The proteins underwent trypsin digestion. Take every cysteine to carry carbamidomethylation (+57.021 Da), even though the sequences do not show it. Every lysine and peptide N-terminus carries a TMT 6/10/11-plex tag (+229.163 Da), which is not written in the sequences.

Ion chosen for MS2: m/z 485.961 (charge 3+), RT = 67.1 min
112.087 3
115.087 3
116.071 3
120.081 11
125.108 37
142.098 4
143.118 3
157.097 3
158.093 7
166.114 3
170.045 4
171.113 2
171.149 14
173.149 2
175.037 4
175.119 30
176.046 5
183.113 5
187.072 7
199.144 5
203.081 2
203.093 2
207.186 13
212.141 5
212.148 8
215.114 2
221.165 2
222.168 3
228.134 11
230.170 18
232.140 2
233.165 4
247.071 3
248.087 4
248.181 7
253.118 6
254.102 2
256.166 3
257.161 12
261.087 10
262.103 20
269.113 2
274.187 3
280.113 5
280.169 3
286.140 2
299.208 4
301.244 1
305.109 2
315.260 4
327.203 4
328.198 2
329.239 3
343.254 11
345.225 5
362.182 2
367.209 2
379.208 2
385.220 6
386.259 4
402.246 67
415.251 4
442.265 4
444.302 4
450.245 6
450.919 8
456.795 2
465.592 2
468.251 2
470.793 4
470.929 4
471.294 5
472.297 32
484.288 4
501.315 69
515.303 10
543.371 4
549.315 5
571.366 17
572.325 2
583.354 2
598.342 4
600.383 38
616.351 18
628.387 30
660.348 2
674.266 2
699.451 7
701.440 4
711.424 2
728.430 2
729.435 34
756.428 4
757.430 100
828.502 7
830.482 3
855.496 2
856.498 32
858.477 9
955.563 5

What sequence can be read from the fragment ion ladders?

The neutral mass calculated from the precursor m/z 485.961 and charge 3+ is 1454.861 Da.

For the y series, read from the C-terminus and start from water plus a proton (19.018):
y1 175.119: +156.101 = R
y2 274.187: +99.068 = V
y3 345.225: +71.038 = A
y4 402.246: +57.021 = G
y5 501.315: +99.069 = V
y6 600.383: +99.068 = V
y7 699.451: +99.068 = V
y8 828.502: +129.051 = E
From the last y ion up to MH+: 627.37 = residues left unassigned

We read the b series from the N-terminus, starting from a proton (1.007):
b1 343.254: +342.247 = L/I with the terminal +229.16
b2 472.297: +129.043 = E
b3 571.366: +99.069 = V
b4 628.387: +57.021 = G
b5 757.430: +129.043 = E
b6 856.498: +99.068 = V
b7 955.563: +99.065 = V

LEVGEVVVGAVR matches; calculated mass 1454.866 Da. The masses do not tell L from I, so that choice is not read from the ladders.

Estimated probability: 0.99
Peaks accounted for: 175.12 is y1+ | 274.19 is y2+ | 345.23 is y3+ | 402.25 is y4+ | 501.32 is y5+ | 600.38 is y6+ | 699.45 is y7+ | 828.50 is y8+ | 343.25 is b1+ | 472.30 is b2+ | 571.37 is b3+ | 628.39 is b4+ | 757.43 is b5+ | 856.50 is b6+ | 955.56 is b7+ | 158.09 is y1-NH3+ | 257.16 is y2-NH3+ | 328.20 is y3-NH3+ | 385.22 is y4-NH3+ | 484.29 is y5-NH3+ | 583.35 is y6-NH3+ | 315.26 is a1+ | 444.30 is a2+ | 543.37 is a3+ | 729.44 is a5+ | 143.12 is int AV-CO | 157.10 is int VG | 171.11 is int AV | 171.15 is int VV-CO | 187.07 is int GE | 199.14 is int VV | 228.13 is int VGA | 256.17 is int VVG | 286.14 is int EVG | 327.20 is int VVGA | 112.09 is imm. R-NH3 | 230.17 is cleaved tag